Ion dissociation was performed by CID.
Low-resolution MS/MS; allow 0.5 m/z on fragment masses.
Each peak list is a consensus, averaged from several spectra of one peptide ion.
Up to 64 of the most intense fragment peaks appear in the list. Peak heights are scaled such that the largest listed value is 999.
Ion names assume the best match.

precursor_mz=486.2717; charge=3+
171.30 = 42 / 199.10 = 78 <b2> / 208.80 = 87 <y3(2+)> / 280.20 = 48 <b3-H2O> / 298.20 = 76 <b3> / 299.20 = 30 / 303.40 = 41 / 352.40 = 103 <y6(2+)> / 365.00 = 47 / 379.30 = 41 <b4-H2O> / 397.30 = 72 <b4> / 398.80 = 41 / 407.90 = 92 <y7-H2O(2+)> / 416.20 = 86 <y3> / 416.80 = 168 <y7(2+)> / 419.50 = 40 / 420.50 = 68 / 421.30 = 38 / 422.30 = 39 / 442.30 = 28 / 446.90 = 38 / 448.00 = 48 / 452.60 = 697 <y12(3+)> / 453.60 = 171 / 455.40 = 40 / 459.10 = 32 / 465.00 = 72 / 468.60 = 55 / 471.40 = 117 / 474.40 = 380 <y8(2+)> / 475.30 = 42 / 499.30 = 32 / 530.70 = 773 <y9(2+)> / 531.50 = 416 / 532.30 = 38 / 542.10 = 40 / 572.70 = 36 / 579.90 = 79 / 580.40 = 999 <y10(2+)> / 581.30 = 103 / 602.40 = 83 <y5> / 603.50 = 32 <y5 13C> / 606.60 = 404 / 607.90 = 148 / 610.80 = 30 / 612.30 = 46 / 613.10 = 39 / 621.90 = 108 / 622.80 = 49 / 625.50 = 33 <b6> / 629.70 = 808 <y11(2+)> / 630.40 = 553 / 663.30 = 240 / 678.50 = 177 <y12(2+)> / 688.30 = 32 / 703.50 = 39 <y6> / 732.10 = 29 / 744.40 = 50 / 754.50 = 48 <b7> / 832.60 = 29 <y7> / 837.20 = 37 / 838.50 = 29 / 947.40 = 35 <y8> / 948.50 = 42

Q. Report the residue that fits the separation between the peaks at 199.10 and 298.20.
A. The peaks are 99.10 apart, matching valine (V) with residue mass 99.07.

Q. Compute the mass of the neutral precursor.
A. Result 1455.793 Da; calc: (m/z − 1.00728) × 3.

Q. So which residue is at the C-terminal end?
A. Arginine, R.

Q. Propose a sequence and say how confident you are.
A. TPVVIDETADIKR
Confidence in the match: very high, 99%
Could also be: none found

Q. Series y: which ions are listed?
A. y3, y5, y6, y7, y8, y9, y10, y11 and y12.